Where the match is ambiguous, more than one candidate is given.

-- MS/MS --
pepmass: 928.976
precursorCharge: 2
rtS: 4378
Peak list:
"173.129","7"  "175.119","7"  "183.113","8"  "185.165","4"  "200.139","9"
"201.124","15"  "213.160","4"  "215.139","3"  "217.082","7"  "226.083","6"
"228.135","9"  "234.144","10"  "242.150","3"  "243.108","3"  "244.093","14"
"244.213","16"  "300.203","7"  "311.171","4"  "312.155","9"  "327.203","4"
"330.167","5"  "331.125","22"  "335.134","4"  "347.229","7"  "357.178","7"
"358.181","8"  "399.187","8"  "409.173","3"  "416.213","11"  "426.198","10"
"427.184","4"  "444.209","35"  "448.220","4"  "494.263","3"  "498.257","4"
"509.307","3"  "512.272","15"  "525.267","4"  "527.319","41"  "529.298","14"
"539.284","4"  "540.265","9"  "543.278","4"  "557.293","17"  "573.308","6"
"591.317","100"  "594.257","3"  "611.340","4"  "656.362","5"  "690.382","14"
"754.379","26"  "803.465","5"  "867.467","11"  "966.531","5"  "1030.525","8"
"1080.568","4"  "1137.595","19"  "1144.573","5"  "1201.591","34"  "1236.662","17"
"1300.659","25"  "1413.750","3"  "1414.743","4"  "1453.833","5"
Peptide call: LSENIVGNYLYPM[Oxidation]LSK
How sure: secure
Alternatives: none found
Modifications: oxidation on M13; Chemical formula: C84H133N19O26S; Explained intensity: 86%; Backbone bonds with an ion: 13 of 15; Protein: HEAT repeat domain containing protein (EHI_069480, C4LWN6); Protein positions: 384-399; Organism: Entamoeba histolytica; Measured neutral mass: 1855.937 Da; Order taken from the database: L1-S2, S15-K16
Explained peaks: 234.14 [y2]; 347.23 [y3]; 494.26 [y4]; 591.32 [y5]; 754.38 [y6]; 867.47 [y7]; 1030.53 [y8]; 1144.57 [y9]; 1201.59 [y10]; 1300.66 [y11]; 1413.75 [y12]; 201.12 [b2]; 330.17 [b3]; 444.21 [b4]; 557.29 [b5]; 656.36 [b6]; 527.32 [y5-64]; 573.31 [y5-18]; 690.38 [y6-64]; 803.47 [y7-64]; 966.53 [y8-64]; 1080.57 [y9-64]; 1137.60 [y10-64]; 1236.66 [y11-64]; 183.11 [b2-18]; 312.16 [b3-18]; 426.20 [b4-18]; 427.18 [b4-17]; 539.28 [b5-18]; 540.27 [b5-17]; 173.13 [a2]; 416.21 [a4]; 529.30 [a5]; 185.17 [internal IV-28]; 200.14 [internal NI-28]; 213.16 [internal IV]; 217.08 [internal SE]; 226.08 [internal EN-18]; 228.14 [internal NI]; 244.09 [internal EN]; 327.20 [internal NIV]; 331.13 [internal SEN]; 335.13 [internal GNY]; 357.18 [internal ENI]; 358.18 [internal PM[Oxidation]L]; 448.22 [internal GNYL]; 1414.74 [y12 13C]

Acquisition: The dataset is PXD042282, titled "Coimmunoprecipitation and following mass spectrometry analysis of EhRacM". The sample was sourced from Entamoeba histolytica HM-1:IMSS. The peptides result from digestion with trypsin. Data were collected on Orbitrap Fusion Lumos.